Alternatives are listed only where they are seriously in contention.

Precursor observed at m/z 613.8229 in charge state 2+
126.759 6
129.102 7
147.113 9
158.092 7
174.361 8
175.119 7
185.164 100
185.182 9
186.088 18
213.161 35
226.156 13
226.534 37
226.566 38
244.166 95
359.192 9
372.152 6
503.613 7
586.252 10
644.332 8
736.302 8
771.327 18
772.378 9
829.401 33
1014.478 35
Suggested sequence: LVGQGGADAVDPK
Assignment confidence: 99%
Next best: -
PTMs: none
Monoisotopic mass: 1225.6303 Da
Precursor mass error: +0.8 ppm
Explained intensity: 71%
Backbone bonds with an ion: 7 of 12
Precursor neutral mass: 1225.631 Da
Residues whose order the peaks leave open: L1-V2, G3-Q4, G6-A7, D8-V10
Annotated peaks: y(1)-H2O (129.10), y(1) (147.11), int(GQ-CO) (158.09), a(2) (185.16), int(GQ) (186.09), b(2) (213.16), y(2)-H2O (226.16), y(2) (244.17), y(3) (359.19), y(6) (644.33), y(8) (772.38), y(9) (829.40), y(11) (1014.48)

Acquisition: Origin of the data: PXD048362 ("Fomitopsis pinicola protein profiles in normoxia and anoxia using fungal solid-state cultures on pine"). In terms of species, the sample is from Fomitopsis pinicola. enzyme=trypsin. The measurements were made on Orbitrap Exploris 480.